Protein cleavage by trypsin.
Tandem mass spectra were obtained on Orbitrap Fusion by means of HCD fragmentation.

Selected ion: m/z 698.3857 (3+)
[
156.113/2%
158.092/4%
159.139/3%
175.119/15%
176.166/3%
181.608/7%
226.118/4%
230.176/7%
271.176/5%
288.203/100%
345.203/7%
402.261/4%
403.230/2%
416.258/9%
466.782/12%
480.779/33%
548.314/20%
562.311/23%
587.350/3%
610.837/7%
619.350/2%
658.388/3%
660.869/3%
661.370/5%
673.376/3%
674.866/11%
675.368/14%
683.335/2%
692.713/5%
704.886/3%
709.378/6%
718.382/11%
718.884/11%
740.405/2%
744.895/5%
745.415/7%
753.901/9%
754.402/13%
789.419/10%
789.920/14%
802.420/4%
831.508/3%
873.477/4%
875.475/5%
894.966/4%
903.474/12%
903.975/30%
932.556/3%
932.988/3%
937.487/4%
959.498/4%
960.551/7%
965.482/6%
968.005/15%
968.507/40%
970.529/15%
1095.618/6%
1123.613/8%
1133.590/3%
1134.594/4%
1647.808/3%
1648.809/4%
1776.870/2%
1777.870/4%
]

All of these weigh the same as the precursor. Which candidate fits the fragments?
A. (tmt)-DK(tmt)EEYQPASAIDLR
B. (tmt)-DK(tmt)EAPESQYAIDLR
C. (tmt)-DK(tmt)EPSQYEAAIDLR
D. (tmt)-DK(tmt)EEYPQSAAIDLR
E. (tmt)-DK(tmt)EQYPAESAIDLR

D, that is, (tmt)-DK(tmt)EEYPQSAAIDLR. b and y ions with a match: 18 for A, 10 for B, 12 for C, 22 for D and 11 for E.

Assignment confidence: 99%
Assigned peaks:
  158.092 y(1)-NH3
  175.119 y(1)
  226.118 PQ internal
  271.176 y(2)-NH3
  288.203 y(2)
  345.203 b(1)
  403.230 y(3)
  416.258 b(3) 2+
  480.779 b(4) 2+
  562.311 b(5) 2+
  587.350 y(5)
  610.837 b(6) 2+
  658.388 y(6)
  674.866 b(7) 2+
  675.368 b(7) 2+ M+1
  692.713 p-NH3 3+
  709.378 b(8)-H2O 2+
  718.382 b(8) 2+
  718.884 b(8) 2+ M+1
  744.895 b(9)-H2O 2+
  745.415 y(7)
  753.901 b(9) 2+
  754.402 b(9) 2+ M+1
  789.419 b(10) 2+
  789.920 b(10) 2+ M+1
  831.508 b(3)
  873.477 y(8)
  894.966 b(12)-NH3 2+
  903.474 b(12) 2+
  932.556 a(4)
  960.551 b(4)
  970.529 y(9)
  1095.618 a(5)
  1123.613 b(5)
  1133.590 y(10)